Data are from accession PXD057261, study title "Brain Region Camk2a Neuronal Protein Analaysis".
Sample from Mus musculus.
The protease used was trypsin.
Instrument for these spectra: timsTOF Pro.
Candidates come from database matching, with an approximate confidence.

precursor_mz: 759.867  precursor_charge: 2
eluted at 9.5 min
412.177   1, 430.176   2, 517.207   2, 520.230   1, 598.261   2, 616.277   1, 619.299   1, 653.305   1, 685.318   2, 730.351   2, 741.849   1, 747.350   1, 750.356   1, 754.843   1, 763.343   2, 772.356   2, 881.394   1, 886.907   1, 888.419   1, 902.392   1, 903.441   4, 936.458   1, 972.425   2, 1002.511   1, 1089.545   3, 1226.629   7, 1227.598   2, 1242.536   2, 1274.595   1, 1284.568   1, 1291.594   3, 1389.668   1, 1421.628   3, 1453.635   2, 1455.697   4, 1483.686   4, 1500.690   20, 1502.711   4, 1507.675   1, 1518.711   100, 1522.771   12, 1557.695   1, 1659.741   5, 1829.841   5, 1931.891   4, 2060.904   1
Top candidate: EYHSVGVQVEDEK
Estimated confidence: high
Other possibilities: none
PTMs: none | Chemical formula: C65H99N17O25 | Theoretical neutral mass: 1517.6998 Da | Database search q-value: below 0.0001 | From protein: Disks large-associated protein 2 (Dlgap2, Q8BJ42) | Organism: Mus musculus
Labelled peaks:
412.177   1 n/a, 430.176   2 b3, 517.207   2 b4, 520.230   1 y4, 598.261   2 b5-H2O, 616.277   1 b5, 619.299   1 y5, 653.305   1 n/a, 685.318   2 n/a, 730.351   2 n/a, 741.849   1 n/a, 747.350   1 y6, 750.356   1 n/a, 754.843   1 n/a, 763.343   2 n/a, 772.356   2 b7, 881.394   1 n/a, 886.907   1 n/a, 888.419   1 n/a, 902.392   1 n/a, 903.441   4 y8, 936.458   1 n/a, 972.425   2 n/a, 1002.511   1 y9, 1089.545   3 y10, 1226.629   7 n/a, 1227.598   2 n/a, 1242.536   2 n/a, 1274.595   1 n/a, 1284.568   1 n/a, 1291.594   3 n/a, 1389.668   1 y12, 1421.628   3 n/a, 1453.635   2 n/a, 1455.697   4 n/a, 1483.686   4 n/a, 1500.690   20 n/a, 1502.711   4 n/a, 1507.675   1 n/a, 1518.711   100 prec, 1522.771   12 n/a, 1557.695   1 n/a, 1659.741   5 n/a, 1829.841   5 n/a, 1931.891   4 n/a, 2060.904   1 n/a